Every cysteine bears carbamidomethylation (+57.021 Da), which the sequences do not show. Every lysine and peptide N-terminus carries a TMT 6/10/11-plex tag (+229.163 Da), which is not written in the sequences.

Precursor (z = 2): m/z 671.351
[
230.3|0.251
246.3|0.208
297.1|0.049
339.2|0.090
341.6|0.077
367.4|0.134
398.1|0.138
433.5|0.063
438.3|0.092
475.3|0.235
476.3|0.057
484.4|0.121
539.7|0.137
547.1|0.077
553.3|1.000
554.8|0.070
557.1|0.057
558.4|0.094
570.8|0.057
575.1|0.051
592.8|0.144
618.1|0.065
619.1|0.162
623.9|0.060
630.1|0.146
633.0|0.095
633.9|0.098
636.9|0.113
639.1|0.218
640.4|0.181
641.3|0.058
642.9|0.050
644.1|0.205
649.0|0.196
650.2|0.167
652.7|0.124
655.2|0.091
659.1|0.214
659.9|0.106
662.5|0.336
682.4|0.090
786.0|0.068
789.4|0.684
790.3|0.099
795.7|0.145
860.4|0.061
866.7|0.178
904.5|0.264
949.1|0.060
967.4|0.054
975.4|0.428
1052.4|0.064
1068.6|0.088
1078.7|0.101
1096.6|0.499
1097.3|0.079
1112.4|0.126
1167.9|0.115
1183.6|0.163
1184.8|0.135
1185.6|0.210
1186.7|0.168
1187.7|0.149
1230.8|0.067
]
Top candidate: HADEIATEAR (99%)
Modifications: only the fixed ones | Intensity explained: 45% | Cleavages seen: 8 of 9 | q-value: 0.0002 | Organism: Paratrimastix pyriformis | Precursor neutral mass: 1340.687 Da | Stretches of unproven order: A9-R10
Identified fragments:
246.3	y2
339.2	a1
367.4	b1
438.3	b2
484.4	b7 2+
547.1	y5
553.3	b3
662.5	precursor-H2O 2+
682.4	b4
789.4	y7
790.3	y7 M+1
866.7	b6
904.5	y8
967.4	b7
975.4	y9
1078.7	b8-H2O
1096.6	b8

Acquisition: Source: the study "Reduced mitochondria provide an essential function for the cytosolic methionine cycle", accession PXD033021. Origin (species): Paratrimastix pyriformis. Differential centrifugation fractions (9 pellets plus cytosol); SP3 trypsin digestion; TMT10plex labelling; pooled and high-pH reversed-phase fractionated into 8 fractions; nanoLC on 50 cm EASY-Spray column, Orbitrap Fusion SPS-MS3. Recorded for this sample: material: cells; tmt channels: differential centrifugation subcellular fractions (LOPIT). The peptides result from digestion with trypsin. Fragmentation was carried out by CID, with Orbitrap Fusion as the instrument. Low-resolution MS/MS; allow 0.5 m/z on fragment masses.